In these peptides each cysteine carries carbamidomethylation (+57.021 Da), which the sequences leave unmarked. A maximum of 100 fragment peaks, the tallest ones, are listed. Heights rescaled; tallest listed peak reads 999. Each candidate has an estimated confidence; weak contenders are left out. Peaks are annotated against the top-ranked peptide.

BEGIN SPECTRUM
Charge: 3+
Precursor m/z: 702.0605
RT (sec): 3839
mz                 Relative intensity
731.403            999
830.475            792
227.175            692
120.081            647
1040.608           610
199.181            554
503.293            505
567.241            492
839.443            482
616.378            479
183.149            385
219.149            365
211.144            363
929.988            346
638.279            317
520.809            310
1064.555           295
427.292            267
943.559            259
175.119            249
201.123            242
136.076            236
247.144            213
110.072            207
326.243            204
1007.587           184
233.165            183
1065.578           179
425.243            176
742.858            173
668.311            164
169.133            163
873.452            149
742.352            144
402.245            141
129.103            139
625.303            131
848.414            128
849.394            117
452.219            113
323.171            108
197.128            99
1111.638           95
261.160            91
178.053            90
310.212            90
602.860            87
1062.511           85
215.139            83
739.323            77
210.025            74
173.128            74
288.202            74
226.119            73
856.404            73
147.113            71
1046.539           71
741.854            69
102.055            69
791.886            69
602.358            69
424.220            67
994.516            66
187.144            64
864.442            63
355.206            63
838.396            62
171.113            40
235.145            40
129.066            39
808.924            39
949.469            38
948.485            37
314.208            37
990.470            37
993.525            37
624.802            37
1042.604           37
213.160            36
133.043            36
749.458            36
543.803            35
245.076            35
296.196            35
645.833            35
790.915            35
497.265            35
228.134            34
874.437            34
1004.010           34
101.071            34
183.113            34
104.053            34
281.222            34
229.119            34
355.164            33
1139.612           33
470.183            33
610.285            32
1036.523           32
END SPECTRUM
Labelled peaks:
101.071 imm(Q)
102.055 imm(E)
173.128 int. VT-CO
175.119 y1
183.113 int. VT-H2O
183.149 int. PL-CO
187.144 int. IT-CO
197.128 int. IT-H2O
199.181 a2
201.123 int. VT
211.144 int. PL
213.160 int. LV
215.139 int. IT
226.119 int. PQ
227.175 b2
228.134 int. NI
229.119 int. DI
245.076 int. ED
288.202 y2
296.196 int. LVT-H2O
310.212 int. PLV
314.208 int. LVT
323.171 int. PPQ
326.243 b3
355.164 int. PQE
402.245 y3
424.220 int. TPPQ
427.292 b4
503.293 y4
520.809 y9^2
567.241 int. PPQED
616.378 y5
638.279 int. PPQEDA
731.403 y6
749.458 b7
790.915 y14^2
830.475 y7
839.443 y15^2
943.559 y8
993.525 b9
1040.608 y9
1046.539 b10-H2O
1064.555 b10
1111.638 y10
Proposed peptides:
- ILVTPPQEDAPLVDITNIR, 0.99
Modifications: none
Molecular formula: C94H158N24O30
Monoisotopic mass: 2103.1576 Da
Error: +1.0 ppm
Backbone bonds with an ion: 15 of 18
Source protein: Transketolase (TKT, A0ABI7YVR3)
Position in protein: 347-365
Taxon: Felis catus

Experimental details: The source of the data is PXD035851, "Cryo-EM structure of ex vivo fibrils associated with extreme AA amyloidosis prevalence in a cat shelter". Species: Felis catus. Sample conditions: strain: domestic short hair; material: kidney; health: AA amyloidosis with renal failure; setting: animal shelter. Cleavage enzyme: trypsin. Instrument = Q Exactive; fragmentation = HCD.